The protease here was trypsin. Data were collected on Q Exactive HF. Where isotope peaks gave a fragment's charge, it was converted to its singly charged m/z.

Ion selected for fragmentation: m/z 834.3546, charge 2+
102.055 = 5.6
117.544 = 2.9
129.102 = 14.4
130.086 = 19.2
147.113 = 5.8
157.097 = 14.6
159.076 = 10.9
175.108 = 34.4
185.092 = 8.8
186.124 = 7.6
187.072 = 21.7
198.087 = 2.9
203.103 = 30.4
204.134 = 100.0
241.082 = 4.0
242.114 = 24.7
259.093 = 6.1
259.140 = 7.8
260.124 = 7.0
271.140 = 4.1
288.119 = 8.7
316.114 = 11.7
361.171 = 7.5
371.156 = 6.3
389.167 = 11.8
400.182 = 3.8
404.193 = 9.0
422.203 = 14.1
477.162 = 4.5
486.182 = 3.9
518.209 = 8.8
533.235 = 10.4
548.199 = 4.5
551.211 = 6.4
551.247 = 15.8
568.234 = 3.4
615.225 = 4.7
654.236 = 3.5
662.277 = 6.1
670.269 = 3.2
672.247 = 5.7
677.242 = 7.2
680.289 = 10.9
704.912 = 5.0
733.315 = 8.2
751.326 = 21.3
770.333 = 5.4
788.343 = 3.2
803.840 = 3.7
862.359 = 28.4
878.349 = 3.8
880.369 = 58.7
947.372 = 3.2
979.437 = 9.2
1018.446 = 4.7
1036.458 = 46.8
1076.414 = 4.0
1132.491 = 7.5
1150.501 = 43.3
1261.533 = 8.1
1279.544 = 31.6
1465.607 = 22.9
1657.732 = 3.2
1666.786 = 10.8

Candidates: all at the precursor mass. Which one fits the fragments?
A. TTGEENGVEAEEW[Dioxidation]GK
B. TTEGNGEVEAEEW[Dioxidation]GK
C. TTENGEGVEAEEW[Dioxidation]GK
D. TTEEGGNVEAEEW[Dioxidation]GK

A; TTGEENGVEAEEW[Dioxidation]GK.

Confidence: fairly confident
Peak labels: 204.13 [y2]; 880.37 [y7]; 1036.46 [y9]; 1150.50 [y10]; 175.11 [a2]; 1279.54 [y11]; 203.10 [b2]; 862.36 [y7-H2O]; 242.11 [b3-H2O]; 1465.61 [y13]; 187.07 [int(GE)]; 751.33 [y6]; 130.09 [y1-NH3]; 551.25 [y4]; 157.10 [int(GV)]; 129.10 [y1-H2O]; 422.20 [y3]; 389.17 [b4]; 316.11 [int(GEE)]; 159.08 [int(TG)]; 680.29 [y5]; 533.24 [y4-H2O]; 979.44 [y8]; 404.19 [y3-H2O]; 185.09 [b2-H2O]; 518.21 [b5]; 288.12 [int(TGE)]; 733.32 [y13 2+]; 1261.53 [y11-H2O]; 186.12 [y2-H2O]; 361.17 [a4]; 1132.49 [y10-H2O]; 260.12 [b3]; 371.16 [b4-H2O]; 662.28 [y5-H2O]; 259.09 [int(EE)]; 147.11 [y1]; 672.25 [b7-NH3]; 102.06 [immonium E]; 770.33 [b8-H2O]; 1018.45 [y9-H2O]; 615.23 [b6-NH3]; 548.20 [int(AEEW[Dioxidation])]; 477.16 [int(EEW[Dioxidation])]; 271.14 [int(NGV)]; 241.08 [int(EE-H2O)]; 400.18 [int(ENGV)]; 788.34 [b8]